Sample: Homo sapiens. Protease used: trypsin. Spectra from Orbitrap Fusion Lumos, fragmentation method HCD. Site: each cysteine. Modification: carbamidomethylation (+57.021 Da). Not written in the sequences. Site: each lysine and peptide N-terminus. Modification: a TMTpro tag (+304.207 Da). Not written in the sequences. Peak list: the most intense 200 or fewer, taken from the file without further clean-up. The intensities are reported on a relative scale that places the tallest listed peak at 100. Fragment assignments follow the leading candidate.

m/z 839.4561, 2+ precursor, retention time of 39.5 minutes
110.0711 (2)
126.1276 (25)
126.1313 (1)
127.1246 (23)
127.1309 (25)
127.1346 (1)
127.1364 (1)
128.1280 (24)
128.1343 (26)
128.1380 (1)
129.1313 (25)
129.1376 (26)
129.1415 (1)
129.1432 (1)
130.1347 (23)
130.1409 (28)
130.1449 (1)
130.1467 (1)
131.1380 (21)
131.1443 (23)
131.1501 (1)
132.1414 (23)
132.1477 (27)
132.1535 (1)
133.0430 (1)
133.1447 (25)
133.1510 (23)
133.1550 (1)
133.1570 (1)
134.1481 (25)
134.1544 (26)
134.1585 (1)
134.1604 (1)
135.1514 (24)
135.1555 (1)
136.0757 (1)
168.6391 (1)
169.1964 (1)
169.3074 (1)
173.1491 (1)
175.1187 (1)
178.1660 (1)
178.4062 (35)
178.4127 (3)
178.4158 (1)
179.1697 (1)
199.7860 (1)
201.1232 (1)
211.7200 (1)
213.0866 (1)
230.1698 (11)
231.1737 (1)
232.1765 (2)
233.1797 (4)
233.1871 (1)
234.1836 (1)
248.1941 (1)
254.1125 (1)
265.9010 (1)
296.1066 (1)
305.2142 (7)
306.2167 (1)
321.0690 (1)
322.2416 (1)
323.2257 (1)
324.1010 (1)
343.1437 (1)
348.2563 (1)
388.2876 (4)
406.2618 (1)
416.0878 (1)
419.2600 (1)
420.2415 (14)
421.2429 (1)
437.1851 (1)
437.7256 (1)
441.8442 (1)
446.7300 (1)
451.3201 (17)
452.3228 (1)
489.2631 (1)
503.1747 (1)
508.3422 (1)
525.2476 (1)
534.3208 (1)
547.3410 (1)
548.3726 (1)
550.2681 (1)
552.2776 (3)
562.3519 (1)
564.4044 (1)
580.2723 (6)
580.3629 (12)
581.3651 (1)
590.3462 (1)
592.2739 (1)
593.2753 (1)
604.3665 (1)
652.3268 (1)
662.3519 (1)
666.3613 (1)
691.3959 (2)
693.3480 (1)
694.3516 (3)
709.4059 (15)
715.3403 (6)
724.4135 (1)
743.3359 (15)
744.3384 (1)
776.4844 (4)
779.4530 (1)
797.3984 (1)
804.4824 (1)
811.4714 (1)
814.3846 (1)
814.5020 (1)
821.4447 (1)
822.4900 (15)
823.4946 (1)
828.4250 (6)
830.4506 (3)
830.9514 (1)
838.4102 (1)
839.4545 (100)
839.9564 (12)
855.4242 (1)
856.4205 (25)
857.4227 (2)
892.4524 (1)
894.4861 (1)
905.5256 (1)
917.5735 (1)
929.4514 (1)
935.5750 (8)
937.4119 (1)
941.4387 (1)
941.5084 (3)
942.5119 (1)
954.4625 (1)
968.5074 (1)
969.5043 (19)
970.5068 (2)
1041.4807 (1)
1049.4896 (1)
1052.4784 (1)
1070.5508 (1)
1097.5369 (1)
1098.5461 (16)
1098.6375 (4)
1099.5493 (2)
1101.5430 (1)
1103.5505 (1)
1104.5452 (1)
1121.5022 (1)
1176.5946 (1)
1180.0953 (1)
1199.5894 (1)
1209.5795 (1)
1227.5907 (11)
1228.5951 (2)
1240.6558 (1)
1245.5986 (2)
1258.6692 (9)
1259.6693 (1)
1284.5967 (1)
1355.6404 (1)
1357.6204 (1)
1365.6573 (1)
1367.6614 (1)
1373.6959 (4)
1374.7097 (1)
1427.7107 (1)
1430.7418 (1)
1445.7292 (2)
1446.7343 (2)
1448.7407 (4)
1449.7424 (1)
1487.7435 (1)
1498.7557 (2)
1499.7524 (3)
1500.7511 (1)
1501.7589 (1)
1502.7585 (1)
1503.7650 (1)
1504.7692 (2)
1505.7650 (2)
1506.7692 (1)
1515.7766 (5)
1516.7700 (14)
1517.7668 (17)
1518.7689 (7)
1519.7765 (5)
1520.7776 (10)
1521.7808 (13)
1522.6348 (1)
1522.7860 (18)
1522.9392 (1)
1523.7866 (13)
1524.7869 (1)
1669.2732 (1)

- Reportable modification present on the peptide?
  No, there is none to report.

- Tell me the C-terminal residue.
  K = lysine.

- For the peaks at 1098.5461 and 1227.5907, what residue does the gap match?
  A difference of 129.0446 is observed; it matches glutamate (E), residue mass 129.0426.

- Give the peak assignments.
  451.3201 y_1 +K, 580.3629 y_2 +E, 709.4059 y_3 +E, 822.4900 y_4 +L, 935.5750 y_5 +L, 1098.6375 y_6 +Y, 1258.6692 y_7 +C, 420.2415 b_1 +D, 580.2723 b_2 +C, 743.3359 b_3 +Y, 856.4205 b_4 +L, 969.5043 b_5 +L, 1098.5461 b_6 +E, 1227.5907 b_7 +E, 562.3519 y_2-H2O, 691.3959 y_3-H2O, 804.4824 y_4-H2O, 1240.6558 y_7-H2O, 1209.5795 b_7-H2O, 552.2776 a_2, 715.3403 a_3, 828.4250 a_4, 941.5084 a_5, 1070.5508 a_6, 1199.5894 a_7, 830.4506 p-H2O^2, 839.4545 p^2, 296.1066 internal CY-CO, 324.1010 internal CY, 437.1851 internal CYL, 550.2681 internal CYLL, 133.0430 imm. C(cam), 136.0757 imm. Y, 305.2142 tag ion, 126.1276 reporter, 126.1313 reporter, 127.1246 reporter, 127.1309 reporter, 127.1346 reporter, 127.1364 reporter, 128.1280 reporter, 128.1343 reporter, 128.1380 reporter, 129.1313 reporter, 129.1376 reporter, 129.1415 reporter, 129.1432 reporter, 130.1347 reporter, 130.1409 reporter, 130.1449 reporter, 130.1467 reporter, 131.1380 reporter, 131.1443 reporter, 131.1501 reporter, 132.1414 reporter, 132.1477 reporter, 132.1535 reporter, 133.1447 reporter, 133.1510 reporter, 133.1550 reporter, 133.1570 reporter, 134.1481 reporter, 134.1544 reporter, 134.1585 reporter, 134.1604 reporter, 135.1514 reporter, 135.1555 reporter, 306.2167 tag ion iso1, 421.2429 b_1 iso1, 452.3228 y_1 iso1, 581.3651 y_2 iso1, 744.3384 b_3 iso1, 823.4946 y_4 iso1, 830.9514 p-H2O^2 iso1, 839.9564 p^2 iso1, 857.4227 b_4 iso1, 942.5119 a_5 iso1, 970.5068 b_5 iso1, 1099.5493 b_6 iso1, 1228.5951 b_7 iso1, 1259.6693 y_7 iso1

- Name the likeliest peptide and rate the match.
  DCYLLEEK, probability 99%
Another precursor seems to contribute: TQCPTCCVTVTEPDLK (3+), giving 534.3208 b_2, 564.4044 y_2, 694.3516 b_3, 776.4844 y_4, 892.4524 b_5, 905.5256 y_5, 1052.4784 b_6